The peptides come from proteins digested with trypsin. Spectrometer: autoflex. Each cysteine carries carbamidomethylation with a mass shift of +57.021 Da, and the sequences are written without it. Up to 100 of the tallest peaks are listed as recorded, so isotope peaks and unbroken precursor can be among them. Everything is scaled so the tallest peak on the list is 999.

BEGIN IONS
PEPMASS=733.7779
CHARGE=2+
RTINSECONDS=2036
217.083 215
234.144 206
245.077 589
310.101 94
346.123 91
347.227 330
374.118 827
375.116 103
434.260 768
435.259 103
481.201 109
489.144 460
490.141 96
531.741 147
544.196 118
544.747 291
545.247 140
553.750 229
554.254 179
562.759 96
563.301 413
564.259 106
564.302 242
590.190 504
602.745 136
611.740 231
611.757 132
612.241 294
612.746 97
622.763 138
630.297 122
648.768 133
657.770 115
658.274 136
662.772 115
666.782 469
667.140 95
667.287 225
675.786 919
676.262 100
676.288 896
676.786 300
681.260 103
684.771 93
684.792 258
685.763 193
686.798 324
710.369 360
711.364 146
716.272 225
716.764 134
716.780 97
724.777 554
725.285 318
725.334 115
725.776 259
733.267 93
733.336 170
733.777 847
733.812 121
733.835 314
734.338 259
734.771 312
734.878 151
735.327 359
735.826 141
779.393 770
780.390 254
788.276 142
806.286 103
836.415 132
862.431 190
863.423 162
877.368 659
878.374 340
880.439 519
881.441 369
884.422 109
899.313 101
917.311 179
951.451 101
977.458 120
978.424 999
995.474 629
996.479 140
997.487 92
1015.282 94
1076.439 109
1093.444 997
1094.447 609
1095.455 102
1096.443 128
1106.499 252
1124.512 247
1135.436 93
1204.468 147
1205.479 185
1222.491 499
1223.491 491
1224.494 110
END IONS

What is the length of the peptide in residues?
It has 12 residues.

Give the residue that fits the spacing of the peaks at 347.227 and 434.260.
The gap comes to 87.033. The residue that fits is serine (S), residue mass 87.032.

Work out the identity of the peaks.
* 978.424 = y(8)
* 1093.444 = y(9)
* 733.777 = precursor++
* 374.118 = b(3)
* 779.393 = y(7)-H3PO4
* 434.260 = y(4)
* 877.368 = y(7)
* 995.474 = y(9)-H3PO4
* 1094.447 = y(9) 13C
* 245.077 = b(2)
* 724.777 = precursor-H2O++
* 880.439 = y(8)-H3PO4
* 590.190 = b(5)
* 1222.491 = y(10)
* 1223.491 = y(10) 13C
* 489.144 = b(4)
* 563.301 = y(5)
* 881.441 = y(8)-H3PO4 13C
* 710.369 = y(6)
* 878.374 = y(7) 13C
* 347.227 = y(3)
* 725.285 = precursor-H2O++ 13C
* 612.241 = y(10)++ 13C
* 684.792 = precursor-H3PO4++
* 780.390 = y(7)-H3PO4 13C
* 1124.512 = y(10)-H3PO4
* 564.302 = y(5) 13C
* 611.740 = y(10)++
* 217.083 = a(2)
* 234.144 = y(2)
* 1205.479 = y(10)-H2O 13C
* 1204.468 = y(10)-H2O
* 996.479 = y(9)-H3PO4 13C
* 602.745 = y(10)-H2O++
* 1224.494 = y(10) 13C2
* 481.201 = y(8)-NH3++
* 806.286 = b(7)-H3PO4
* 1095.455 = y(9) 13C2
* 676.262 = y(11)++
* 612.746 = y(10)++ 13C2
* 562.759 = y(10)-H3PO4++
* 1015.282 = b(8)-H2O
* 1135.436 = b(10)-H3PO4
* 997.487 = y(9)-H3PO4 13C2
* 346.123 = a(3)

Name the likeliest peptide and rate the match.
1. DEEDTS(+79.97)FESLSK, 99%

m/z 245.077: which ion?
Peak at m/z 245.077, assigned b(2): the first 2 residues (DE), charge 1+.

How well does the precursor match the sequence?
From the calculated m/z, 733.7822, an error of -5.8 ppm follows.